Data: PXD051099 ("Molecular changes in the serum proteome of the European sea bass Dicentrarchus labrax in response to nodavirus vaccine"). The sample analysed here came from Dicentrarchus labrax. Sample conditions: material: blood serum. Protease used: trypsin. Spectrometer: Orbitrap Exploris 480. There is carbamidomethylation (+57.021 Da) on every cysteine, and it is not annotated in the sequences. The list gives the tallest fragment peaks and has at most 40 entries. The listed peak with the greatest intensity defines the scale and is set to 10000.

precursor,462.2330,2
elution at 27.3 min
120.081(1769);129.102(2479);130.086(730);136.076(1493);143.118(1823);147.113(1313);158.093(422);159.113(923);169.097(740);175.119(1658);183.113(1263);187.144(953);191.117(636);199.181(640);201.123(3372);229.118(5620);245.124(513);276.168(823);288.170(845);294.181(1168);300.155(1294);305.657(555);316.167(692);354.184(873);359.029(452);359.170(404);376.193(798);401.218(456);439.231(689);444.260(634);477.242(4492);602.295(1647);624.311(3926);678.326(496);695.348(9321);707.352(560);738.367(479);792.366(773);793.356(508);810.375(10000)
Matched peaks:
ion	m/z
y7	810.375
y6	695.348
b2	229.118
y4	477.242
y5	624.311
a2	201.123
F immonium	120.081
y1	175.119
b3	300.155
y3	376.193
y7-H2O	792.366
y2-NH3	245.124
y6-NH3	678.326
y1-NH3	158.093
y3-NH3	359.170
Peptide: IDAFTNSR
Estimated probability: 99%
Formula: C39H62N12O14 | Mass error: +0.7 ppm | Intensity explained: 66% | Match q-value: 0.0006 | Protein match: Endonuclease domain-containing 1 protein (LOC127359603, A0A8C4F7E0) | Protein's organism: Dicentrarchus labrax | Neutral mass: 922.451 Da | Residues the ladder does not order: N6-S7